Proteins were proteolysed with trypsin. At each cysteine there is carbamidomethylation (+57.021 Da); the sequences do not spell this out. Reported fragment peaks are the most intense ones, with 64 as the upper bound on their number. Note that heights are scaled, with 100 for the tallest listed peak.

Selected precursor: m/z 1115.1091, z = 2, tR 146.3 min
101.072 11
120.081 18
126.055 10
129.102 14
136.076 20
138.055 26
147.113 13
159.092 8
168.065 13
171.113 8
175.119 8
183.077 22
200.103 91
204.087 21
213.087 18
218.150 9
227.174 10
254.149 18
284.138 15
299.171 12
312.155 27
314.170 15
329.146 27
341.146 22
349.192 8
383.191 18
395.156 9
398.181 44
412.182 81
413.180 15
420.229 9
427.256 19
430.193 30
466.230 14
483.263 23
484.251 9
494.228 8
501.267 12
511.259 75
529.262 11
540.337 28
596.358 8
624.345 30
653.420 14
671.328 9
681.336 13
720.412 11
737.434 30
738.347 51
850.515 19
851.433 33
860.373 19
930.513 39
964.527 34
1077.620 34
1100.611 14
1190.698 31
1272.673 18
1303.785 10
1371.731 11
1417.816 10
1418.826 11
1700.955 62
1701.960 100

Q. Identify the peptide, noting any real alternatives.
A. AQETVPWNIILLLGGGFAMAK - 0.99

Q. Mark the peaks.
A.
Q immonium 101.072
F immonium 120.081
y1-H2O 129.102
y1 147.113
W immonium 159.092
internal LG 171.113
b2-NH3 183.077
b2 200.103
y2 218.150
internal II 227.174
internal PW 284.138
b3 329.146
y3 349.192
internal PWN 398.181
b4-H2O 412.182
y4 420.229
b4 430.193
internal TVPW 484.251
a5 501.267
b5-H2O 511.259
b5 529.262
y7 681.336
internal PWNIIL 737.434
y9 851.433
y10 964.527
y11 1077.620
y12 1190.698
y13 1303.785
y14 1417.816
y14 iso1 1418.826
y16 1700.955
y16 iso1 1701.960